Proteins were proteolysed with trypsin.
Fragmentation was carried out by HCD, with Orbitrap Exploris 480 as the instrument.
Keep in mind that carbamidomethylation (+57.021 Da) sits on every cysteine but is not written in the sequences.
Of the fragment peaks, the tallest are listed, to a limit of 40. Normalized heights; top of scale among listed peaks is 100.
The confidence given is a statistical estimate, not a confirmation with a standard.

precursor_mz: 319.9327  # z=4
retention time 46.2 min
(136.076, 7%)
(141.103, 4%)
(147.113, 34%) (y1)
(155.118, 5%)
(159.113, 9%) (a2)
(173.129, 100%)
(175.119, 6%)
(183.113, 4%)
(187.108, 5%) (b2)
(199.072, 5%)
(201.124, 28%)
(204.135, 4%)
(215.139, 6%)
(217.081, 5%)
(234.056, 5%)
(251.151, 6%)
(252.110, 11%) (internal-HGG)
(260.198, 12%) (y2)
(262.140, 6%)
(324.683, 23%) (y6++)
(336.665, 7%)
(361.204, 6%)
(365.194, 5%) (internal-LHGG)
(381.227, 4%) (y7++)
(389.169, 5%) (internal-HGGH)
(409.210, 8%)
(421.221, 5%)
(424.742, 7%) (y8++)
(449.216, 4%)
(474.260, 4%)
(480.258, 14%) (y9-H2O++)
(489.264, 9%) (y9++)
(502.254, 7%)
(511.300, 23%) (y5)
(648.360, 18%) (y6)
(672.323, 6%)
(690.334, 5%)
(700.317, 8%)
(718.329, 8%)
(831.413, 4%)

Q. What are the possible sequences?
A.
1. VSLESLHGGHLK (near certain)

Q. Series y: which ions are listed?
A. y1, y2, y5, y6, y7, y8 and y9.

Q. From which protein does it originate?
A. TSP C-terminal domain-containing protein (A0A8R2R0G2), residues 85 to 96.

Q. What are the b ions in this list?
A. b2.